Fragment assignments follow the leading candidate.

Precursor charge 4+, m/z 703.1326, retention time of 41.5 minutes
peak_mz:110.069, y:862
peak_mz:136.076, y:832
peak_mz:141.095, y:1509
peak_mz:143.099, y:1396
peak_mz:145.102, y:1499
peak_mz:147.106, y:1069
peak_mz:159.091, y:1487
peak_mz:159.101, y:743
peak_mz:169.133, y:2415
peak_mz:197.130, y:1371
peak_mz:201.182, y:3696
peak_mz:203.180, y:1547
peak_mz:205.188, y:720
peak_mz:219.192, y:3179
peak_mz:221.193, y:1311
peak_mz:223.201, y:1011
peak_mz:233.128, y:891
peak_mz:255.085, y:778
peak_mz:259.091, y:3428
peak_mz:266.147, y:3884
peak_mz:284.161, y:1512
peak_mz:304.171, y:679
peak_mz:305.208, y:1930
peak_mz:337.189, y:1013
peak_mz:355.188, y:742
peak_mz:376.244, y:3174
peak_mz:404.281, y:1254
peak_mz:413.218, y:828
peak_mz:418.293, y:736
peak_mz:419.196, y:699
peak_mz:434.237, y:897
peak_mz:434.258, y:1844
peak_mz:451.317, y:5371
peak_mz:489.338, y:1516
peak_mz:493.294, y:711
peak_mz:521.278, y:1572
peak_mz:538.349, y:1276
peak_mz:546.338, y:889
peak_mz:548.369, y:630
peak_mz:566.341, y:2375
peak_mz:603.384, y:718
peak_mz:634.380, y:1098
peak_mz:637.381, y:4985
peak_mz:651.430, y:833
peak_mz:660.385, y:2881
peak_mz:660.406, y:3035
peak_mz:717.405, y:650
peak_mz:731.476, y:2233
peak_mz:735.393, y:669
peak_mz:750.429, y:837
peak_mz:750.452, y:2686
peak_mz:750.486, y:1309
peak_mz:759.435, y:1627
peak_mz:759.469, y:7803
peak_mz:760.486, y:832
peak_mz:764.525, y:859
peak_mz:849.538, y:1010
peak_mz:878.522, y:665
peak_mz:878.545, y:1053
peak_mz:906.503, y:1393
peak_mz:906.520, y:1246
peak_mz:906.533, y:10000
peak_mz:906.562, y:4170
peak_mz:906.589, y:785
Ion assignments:
m/z 110.069: immonium H
m/z 434.258: b1
m/z 451.317: y1
m/z 493.294: a2
m/z 521.278: b2
m/z 538.349: y2
m/z 634.380: b3
m/z 651.430: y3
m/z 717.405: b4-H2O
m/z 764.525: y4
Possible sequences:
- (+304.21)-ESITNQNDVAFSIANHLLSK(+304.21)	90%
Chemical formula: C109[13C]14H201N33[15N]2O39
From protein: Serpin domain-containing protein (Ahy_A08g037862, A0A445BS04)
Organism: Arachis hypogaea
Residues the ladder does not order: T4-H16
Probably co-isolated: (+304.21)-ALGGGVFPVSAVLADK(+304.21), charge 3, m/z 703.75; its peaks: y2 566.341, y3 637.381, b6 759.469, y5 849.538, b7 906.533

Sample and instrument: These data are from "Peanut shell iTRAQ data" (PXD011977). Organism(s): Arachis hypogaea. Proteins were digested with trypsin. Instrument of acquisition: TripleTOF 5600.